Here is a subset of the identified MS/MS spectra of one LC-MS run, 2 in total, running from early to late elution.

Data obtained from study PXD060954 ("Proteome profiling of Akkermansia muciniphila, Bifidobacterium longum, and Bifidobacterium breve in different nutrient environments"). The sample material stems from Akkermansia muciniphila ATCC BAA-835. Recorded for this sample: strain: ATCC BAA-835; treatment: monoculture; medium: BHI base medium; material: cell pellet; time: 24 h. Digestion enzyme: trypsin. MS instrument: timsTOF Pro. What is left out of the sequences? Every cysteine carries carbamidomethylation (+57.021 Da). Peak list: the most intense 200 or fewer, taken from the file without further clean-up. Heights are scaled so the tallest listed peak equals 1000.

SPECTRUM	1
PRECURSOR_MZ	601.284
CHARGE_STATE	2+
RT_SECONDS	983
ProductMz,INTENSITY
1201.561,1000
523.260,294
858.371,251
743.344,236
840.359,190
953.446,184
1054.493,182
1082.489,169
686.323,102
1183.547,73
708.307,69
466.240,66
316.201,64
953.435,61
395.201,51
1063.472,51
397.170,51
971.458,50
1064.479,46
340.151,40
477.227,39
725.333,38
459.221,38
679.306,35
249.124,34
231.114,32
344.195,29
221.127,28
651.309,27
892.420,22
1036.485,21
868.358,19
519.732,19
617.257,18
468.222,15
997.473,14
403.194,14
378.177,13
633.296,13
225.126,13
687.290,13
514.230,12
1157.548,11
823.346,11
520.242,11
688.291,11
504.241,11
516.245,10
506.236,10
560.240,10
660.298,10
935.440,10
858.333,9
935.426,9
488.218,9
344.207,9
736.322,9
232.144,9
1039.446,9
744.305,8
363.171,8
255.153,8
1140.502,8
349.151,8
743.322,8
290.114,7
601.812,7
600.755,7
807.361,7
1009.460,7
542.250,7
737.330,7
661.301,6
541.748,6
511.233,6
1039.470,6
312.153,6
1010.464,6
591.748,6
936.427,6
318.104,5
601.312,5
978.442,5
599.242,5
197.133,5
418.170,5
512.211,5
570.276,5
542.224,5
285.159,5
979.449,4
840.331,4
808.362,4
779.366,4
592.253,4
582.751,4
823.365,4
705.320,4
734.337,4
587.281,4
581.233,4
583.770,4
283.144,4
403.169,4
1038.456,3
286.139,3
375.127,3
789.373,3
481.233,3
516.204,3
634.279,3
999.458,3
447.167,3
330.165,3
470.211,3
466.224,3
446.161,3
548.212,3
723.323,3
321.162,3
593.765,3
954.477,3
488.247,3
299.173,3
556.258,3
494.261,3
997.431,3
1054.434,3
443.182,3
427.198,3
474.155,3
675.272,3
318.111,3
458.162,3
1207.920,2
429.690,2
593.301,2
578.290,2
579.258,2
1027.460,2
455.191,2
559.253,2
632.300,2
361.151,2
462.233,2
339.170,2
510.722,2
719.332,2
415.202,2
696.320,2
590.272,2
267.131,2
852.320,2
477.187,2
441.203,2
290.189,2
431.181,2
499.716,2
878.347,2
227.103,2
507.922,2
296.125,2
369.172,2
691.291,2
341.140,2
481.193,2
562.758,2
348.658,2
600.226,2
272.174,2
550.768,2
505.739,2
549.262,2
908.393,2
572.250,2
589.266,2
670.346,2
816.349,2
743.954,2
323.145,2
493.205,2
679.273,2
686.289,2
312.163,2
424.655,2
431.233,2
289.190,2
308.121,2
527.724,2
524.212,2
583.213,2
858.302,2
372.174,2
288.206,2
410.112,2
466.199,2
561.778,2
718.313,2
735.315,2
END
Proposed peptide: FTLD(-h2o)GYGAYGR
Match confidence: strong
What each peak is: y3 395.201; y4 466.240; y5 523.260; y6 686.323; y7 743.344; y7 2+ 372.174; y8 840.359; y9 953.446; y9 2+ 477.227; y10 1054.493; b2 249.124; b4 459.221; b5 516.245; b6 679.306; b7 736.322; b8 807.361; y3-NH3 378.177; y5-NH3 506.236; y9-H2O 935.440; y9-H2O 2+ 468.222; y10-H2O 1036.485; b2-H2O 231.114; b3-H2O 344.195; b7-H2O 718.313; a2 221.127; a5 488.247; a6 651.309; a8 779.366; parent 1201.561; int TLD(-h2o) 312.153; int GYGA 349.151; int D(-h2o)GYG 375.127; int YGAY 455.191; b7 isotope 737.330; b8 isotope 808.362

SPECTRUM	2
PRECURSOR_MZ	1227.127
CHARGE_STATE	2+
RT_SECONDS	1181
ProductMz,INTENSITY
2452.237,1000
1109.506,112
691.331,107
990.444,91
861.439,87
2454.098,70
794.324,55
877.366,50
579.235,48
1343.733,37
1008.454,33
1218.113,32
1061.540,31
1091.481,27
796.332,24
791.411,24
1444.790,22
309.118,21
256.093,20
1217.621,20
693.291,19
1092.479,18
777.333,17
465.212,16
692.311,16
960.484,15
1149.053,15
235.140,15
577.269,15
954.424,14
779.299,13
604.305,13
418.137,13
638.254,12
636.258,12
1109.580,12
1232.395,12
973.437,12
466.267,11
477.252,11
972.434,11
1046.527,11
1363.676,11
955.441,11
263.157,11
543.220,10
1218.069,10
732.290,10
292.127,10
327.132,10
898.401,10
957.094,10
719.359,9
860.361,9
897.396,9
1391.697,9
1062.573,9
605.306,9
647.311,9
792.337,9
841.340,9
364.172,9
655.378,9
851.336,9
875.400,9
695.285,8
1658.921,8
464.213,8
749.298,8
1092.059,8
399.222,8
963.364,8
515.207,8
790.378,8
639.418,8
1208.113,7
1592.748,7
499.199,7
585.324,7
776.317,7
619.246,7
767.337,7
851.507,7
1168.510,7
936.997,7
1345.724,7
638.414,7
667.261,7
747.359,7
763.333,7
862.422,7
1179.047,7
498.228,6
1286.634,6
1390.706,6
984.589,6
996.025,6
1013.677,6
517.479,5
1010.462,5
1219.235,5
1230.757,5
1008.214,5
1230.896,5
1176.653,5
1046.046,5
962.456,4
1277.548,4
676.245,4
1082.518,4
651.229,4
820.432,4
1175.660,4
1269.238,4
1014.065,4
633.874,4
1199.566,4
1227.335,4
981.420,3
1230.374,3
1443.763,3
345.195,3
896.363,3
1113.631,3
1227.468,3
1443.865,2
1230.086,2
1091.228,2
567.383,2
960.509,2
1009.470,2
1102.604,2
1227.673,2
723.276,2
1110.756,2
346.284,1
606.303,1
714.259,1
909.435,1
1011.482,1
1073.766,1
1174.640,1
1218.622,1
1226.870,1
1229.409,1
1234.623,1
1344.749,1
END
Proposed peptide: AYQTDGGTTITPALTVAVSQDVSR at M+2
Match confidence: strong
What each peak is: y5 604.305; y6 691.331; y8 861.439; y9 960.509; y10 1061.540; y11 1174.640; y14 1443.763; y19 2+ 936.997; b4 464.213; b5 579.235; b6 636.258; b7 693.291; b8 794.324; b10 1008.454; b11 1109.506; b7-NH3 676.245; b8-H2O 776.317; b9-H2O 877.366; b10-H2O 990.444; b11-H2O 1091.481; y5 isotope 605.306; b11-H2O isotope 1092.479